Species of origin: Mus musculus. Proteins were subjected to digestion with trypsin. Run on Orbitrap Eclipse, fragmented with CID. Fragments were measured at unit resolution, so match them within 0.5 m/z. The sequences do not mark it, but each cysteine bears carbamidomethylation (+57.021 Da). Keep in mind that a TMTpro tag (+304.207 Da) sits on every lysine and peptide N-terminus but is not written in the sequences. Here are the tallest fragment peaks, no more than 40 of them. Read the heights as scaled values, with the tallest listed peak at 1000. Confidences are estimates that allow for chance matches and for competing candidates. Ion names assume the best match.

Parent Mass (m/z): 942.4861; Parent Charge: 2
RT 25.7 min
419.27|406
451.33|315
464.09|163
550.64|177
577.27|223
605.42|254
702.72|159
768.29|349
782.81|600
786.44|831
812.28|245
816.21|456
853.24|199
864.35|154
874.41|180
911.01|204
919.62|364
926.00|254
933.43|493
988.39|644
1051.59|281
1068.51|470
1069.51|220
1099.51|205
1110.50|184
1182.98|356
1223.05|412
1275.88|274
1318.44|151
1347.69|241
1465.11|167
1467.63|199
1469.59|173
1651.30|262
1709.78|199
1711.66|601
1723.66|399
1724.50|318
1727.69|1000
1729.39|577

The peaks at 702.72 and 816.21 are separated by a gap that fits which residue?
The match is asparagine (N): gap 113.49, residue mass 114.04.

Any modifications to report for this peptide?
No, nothing to report.

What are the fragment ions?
{"419.27": "b_1", "451.33": "y_1", "577.27": "a_2", "605.42": "b_2", "702.72": "y_3", "768.29": "b_3", "816.21": "y_4", "933.43": "precursor-H2O++", "988.39": "y_6", "1051.59": "b_6-NH3", "1068.51": "b_6", "1069.51": "b_6 13C", "1099.51": "y_7-NH3"}

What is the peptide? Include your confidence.
NWYQGDNHNK
Confidence: very strong